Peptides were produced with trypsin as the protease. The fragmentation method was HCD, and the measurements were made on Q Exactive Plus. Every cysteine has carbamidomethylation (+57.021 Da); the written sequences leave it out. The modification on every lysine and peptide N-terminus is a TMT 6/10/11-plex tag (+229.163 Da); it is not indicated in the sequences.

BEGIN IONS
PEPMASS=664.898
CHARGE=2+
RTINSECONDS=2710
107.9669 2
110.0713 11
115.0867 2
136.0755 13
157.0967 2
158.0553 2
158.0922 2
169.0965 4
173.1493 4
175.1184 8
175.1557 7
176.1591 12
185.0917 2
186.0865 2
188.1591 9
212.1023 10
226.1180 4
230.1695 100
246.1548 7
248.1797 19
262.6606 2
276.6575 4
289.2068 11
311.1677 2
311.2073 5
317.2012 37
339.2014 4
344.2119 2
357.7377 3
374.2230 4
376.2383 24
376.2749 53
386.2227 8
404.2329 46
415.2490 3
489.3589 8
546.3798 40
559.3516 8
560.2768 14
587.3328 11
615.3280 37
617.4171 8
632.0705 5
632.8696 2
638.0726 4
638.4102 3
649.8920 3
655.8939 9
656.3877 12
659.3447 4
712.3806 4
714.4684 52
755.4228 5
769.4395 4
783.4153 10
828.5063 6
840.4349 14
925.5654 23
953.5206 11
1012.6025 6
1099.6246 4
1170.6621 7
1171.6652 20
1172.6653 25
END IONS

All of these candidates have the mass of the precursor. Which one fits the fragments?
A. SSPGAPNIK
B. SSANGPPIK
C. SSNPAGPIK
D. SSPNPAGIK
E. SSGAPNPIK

Answer: D
b and y ions that find a matching peak: 9 for A, 8 for B, 11 for C, 16 for D and 8 for E.

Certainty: 0.99
Peak assignments: 157.0967 [int. SP-CO], 169.0965 [int. PA], 185.0917 [int. SP], 212.1023 [int. PN], 226.1180 [int. PAG], 230.1695 [intact tag], 289.2068 [a_1], 317.2012 [b_1], 339.2014 [int. PAGI], 357.7377 [y_5 2+], 376.2383 [a_2], 376.2749 [y_1], 386.2227 [b_2-H2O], 404.2329 [b_2], 489.3589 [y_2], 546.3798 [y_3], 587.3328 [a_4], 615.3280 [b_4], 617.4171 [y_4], 655.8939 [parent-H2O 2+], 656.3877 [parent-NH3 2+], 712.3806 [b_5], 714.4684 [y_5], 755.4228 [a_6], 783.4153 [b_6], 828.5063 [y_6], 840.4349 [b_7], 925.5654 [y_7], 953.5206 [b_8], 1012.6025 [y_8]